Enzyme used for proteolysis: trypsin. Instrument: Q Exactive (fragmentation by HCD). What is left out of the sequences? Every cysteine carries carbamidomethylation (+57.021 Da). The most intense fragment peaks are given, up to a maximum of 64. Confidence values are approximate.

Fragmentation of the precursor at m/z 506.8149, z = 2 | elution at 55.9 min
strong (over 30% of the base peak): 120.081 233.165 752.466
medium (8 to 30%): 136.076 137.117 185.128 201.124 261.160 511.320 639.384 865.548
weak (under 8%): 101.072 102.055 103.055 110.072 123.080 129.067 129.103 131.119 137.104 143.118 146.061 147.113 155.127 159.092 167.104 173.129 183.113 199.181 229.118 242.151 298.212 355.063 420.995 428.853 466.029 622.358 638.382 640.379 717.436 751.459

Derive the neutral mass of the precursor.
The m/z less the proton mass (1.00728), all multiplied by 2, is 1011.615 Da.

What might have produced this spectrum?
FLIQNVLR[+10.0083]
Posterior probability: 0.99
Other candidates: none close

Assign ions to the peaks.
185.128 is y1 +R[+10.0083], 298.212 is y2 +L, 511.320 is y4 +NV, 639.384 is y5 +Q, 752.466 is y6 +I, 865.548 is y7 +L, 261.160 is b2 +FL, 622.358 is y5-NH3, 233.165 is a2, 242.151 is internal IQ, 101.072 is imm. Q, 120.081 is imm. F

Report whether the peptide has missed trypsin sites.
No site was missed.

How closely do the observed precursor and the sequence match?
The m/z should be 506.8125 in theory, so the error is +4.7 ppm.

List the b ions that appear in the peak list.
b2.

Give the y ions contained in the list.
y1, y2, y4, y5, y6 and y7.